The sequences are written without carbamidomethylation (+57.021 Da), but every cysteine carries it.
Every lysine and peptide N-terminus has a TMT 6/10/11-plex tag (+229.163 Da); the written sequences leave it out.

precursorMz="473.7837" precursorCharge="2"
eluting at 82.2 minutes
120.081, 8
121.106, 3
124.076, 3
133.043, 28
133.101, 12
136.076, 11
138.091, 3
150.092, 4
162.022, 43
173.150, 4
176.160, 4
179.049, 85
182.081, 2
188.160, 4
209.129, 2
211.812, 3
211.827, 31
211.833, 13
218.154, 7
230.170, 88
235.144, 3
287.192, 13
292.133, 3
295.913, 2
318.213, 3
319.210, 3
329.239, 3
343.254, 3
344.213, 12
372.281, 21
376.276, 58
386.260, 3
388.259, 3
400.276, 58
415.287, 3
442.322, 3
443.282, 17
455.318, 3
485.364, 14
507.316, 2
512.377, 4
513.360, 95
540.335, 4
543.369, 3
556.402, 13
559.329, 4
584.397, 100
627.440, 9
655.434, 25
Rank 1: GLIAAIC
ID confidence: 98%
Other possibilities: none close
Calculated mass: 945.5520 Da; Mass error: +0.9 ppm; Bond coverage: 6 of 6; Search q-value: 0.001; Termini: one end was not made by the enzyme
Labelled peaks:
- y1, 179.049
- y2, 292.133
- b1, 287.192
- b2, 400.276
- b3, 513.360
- b4, 584.397
- b5, 655.434
- a2, 372.281
- a3, 485.364
- a4, 556.402
- a5, 627.440
- immonium C(cam), 133.043
- whole tag, 230.170

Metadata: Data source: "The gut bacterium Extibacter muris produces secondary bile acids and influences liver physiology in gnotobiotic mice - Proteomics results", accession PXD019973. The biological source of the sample is Mus musculus. The proteins were cleaved with trypsin. Data acquired on Q Exactive HF.